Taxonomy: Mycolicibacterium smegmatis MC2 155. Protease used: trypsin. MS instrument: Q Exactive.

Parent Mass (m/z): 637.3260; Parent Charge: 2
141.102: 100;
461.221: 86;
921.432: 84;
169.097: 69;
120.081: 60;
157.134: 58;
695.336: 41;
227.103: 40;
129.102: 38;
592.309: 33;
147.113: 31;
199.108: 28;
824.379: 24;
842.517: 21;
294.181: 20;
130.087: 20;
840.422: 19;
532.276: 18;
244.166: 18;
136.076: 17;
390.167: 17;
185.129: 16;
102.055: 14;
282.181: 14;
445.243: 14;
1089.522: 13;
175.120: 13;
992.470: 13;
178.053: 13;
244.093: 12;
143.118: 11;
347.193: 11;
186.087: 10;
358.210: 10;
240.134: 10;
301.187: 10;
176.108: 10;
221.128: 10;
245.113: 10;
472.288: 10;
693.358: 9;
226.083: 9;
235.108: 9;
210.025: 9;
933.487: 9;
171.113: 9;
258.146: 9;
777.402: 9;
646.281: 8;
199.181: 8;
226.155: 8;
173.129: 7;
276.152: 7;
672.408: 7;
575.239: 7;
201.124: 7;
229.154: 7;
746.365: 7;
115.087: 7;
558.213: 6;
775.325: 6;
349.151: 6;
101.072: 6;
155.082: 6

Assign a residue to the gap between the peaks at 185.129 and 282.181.
The difference is 97.052, which corresponds to proline (P), residue mass 97.053.

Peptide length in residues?
Its length is 12 residues.

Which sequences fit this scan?
ALPAPEYANAEK
Reliability: 99%
Also possible: n/a

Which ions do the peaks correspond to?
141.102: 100 unknown;
461.221: 86 y8^2;
921.432: 84 y8;
169.097: 69 unknown;
120.081: 60 unknown;
157.134: 58 a2;
695.336: 41 y6;
227.103: 40 unknown;
129.102: 38 y1-H2O;
592.309: 33 unknown;
147.113: 31 y1;
199.108: 28 unknown;
824.379: 24 y7;
842.517: 21 unknown;
294.181: 20 unknown;
130.087: 20 y1-NH3;
840.422: 19 unknown;
532.276: 18 y5;
244.166: 18 unknown;
136.076: 17 immonium Y;
390.167: 17 int(PEY);
185.129: 16 b2;
102.055: 14 immonium E;
282.181: 14 b3;
445.243: 14 unknown;
1089.522: 13 y10;
175.120: 13 unknown;
992.470: 13 y9;
178.053: 13 unknown;
244.093: 12 unknown;
143.118: 11 unknown;
347.193: 11 y3;
186.087: 10 unknown;
358.210: 10 unknown;
240.134: 10 unknown;
301.187: 10 unknown;
176.108: 10 unknown;
221.128: 10 unknown;
245.113: 10 unknown;
472.288: 10 unknown;
693.358: 9 unknown;
226.083: 9 unknown;
235.108: 9 unknown;
210.025: 9 unknown;
933.487: 9 unknown;
171.113: 9 unknown;
258.146: 9 y2-H2O;
777.402: 9 unknown;
646.281: 8 int(PEYANA);
199.181: 8 unknown;
226.155: 8 unknown;
173.129: 7 unknown;
276.152: 7 unknown;
672.408: 7 unknown;
575.239: 7 unknown;
201.124: 7 unknown;
229.154: 7 unknown;
746.365: 7 unknown;
115.087: 7 unknown;
558.213: 6 unknown;
775.325: 6 unknown;
349.151: 6 int(YAN);
101.072: 6 unknown;
155.082: 6 unknown

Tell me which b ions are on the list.
b2 and b3.